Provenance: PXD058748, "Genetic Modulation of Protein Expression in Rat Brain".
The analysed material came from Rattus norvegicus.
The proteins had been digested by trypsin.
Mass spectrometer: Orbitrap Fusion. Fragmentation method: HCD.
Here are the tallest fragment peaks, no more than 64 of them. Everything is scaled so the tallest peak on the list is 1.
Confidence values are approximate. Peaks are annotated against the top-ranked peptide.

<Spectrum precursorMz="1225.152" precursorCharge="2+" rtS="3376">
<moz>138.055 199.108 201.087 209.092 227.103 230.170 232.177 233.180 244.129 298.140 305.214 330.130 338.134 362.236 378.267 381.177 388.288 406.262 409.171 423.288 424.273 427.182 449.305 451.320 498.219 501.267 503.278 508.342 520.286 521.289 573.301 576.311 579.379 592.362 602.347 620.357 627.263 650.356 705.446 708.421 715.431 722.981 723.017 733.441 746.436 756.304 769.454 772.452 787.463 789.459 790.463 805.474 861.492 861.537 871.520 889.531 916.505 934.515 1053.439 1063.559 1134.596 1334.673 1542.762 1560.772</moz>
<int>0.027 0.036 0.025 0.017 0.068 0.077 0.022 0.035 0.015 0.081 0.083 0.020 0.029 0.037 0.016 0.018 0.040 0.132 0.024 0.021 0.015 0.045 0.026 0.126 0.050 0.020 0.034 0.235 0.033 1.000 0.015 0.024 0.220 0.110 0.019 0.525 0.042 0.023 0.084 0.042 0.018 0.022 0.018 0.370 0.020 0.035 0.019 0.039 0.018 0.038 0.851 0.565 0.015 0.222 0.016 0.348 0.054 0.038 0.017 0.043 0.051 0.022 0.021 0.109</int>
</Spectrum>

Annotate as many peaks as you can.
y1 +K[+304.2071] 451.320, y2 +G 508.342, y3 +A 579.379, y4 +E 708.421, y5 +P 805.474, y6 +E 934.515, y7 +E 1063.559, y8 +A 1134.596, y10 +AE 1334.673, y12 +PE 1560.772, b1 +[+304.2071]-T 406.262, b2 +D 521.289, b3 +V 620.357, b4 +L 733.441, b5 +G 790.463, b6 +V 889.531, y5-18 787.463, y6-18 916.505, y12-18 1542.762, b2-18 503.278, b3-18 602.347, b4-18 715.431, b5-18 772.452, b6-18 871.520, a1 378.267, a3 592.362, a4 705.446, a6 861.537, int. PE-28 199.108, int. EA 201.087, int. PE-18 209.092, int. PE 227.103, int. PEA 298.140, int. EAE 330.130, int. PEAE 427.182, int. PEAEA 498.219, int. PEAEAE 627.263, whole tag 305.214

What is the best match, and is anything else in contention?
[+304.2071]-TDVLGVPEAEAEEPEAGK[+304.2071]
How sure: near certain, 99%

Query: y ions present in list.
y1, y2, y3, y4, y5, y6, y7, y8, y10 and y12.

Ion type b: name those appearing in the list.
b1, b2, b3, b4, b5 and b6.

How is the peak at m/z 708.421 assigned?
For m/z 708.421, the assignment is y4: the last 4 residues (EAGK), charge 1+.